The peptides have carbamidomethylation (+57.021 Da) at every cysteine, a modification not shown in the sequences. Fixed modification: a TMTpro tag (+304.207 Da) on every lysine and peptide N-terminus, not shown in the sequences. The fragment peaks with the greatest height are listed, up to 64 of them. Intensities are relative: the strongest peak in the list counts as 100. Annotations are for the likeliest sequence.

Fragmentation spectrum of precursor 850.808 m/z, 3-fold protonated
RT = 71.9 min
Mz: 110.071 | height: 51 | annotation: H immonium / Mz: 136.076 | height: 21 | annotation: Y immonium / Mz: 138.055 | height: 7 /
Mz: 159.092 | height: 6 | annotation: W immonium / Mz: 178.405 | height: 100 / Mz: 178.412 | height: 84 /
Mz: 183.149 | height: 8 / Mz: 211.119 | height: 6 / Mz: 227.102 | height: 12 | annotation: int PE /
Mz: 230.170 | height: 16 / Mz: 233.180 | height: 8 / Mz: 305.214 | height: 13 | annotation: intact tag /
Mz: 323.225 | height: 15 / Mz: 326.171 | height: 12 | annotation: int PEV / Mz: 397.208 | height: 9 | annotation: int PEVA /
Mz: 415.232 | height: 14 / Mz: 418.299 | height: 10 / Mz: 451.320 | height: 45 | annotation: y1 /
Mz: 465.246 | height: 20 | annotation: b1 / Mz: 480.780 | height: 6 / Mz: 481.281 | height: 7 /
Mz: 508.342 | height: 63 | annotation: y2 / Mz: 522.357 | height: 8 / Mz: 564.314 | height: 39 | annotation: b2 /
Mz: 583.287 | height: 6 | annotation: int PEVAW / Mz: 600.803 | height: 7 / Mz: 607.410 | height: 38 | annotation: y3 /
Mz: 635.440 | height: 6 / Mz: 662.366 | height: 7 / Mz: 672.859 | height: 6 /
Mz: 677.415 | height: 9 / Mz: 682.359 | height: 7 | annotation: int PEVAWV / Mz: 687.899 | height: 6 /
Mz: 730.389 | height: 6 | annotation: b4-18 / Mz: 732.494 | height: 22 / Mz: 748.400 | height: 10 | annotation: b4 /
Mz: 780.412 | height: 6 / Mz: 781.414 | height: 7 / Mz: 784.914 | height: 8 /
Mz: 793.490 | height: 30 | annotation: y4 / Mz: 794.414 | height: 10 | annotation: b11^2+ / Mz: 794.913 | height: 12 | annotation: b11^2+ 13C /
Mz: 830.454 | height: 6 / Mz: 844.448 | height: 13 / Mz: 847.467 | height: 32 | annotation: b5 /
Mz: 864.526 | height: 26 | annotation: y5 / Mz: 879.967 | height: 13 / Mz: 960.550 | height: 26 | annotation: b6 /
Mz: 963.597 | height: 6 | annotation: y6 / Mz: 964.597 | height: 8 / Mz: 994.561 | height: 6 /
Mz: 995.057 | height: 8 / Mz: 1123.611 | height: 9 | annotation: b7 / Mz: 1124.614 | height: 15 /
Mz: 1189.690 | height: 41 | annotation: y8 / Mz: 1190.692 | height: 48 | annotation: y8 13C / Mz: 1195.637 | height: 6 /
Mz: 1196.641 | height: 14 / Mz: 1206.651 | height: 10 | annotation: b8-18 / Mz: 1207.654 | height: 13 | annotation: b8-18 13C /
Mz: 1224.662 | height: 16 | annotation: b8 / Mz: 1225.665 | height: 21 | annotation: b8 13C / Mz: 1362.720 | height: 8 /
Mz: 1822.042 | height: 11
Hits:
1. CVPSVIYTHPEVAWVGK (very strong, 99%)
Modified residues: only the fixed ones
Elemental formula: C106[13C]14H186N24[15N]4O30S
Explained intensity: 58%
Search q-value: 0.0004
Source protein: Dihydrolipoyl dehydrogenase, mitochondrial (DLD, P09622)
Organism: Homo sapiens
Specificity: one end was not made by the enzyme
Stretches of unproven order: P3-S4, P10-E11

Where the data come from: The origin of the sample is Homo sapiens. The digesting enzyme was trypsin. Fragmentation by HCD; spectra measured on Orbitrap Fusion Lumos.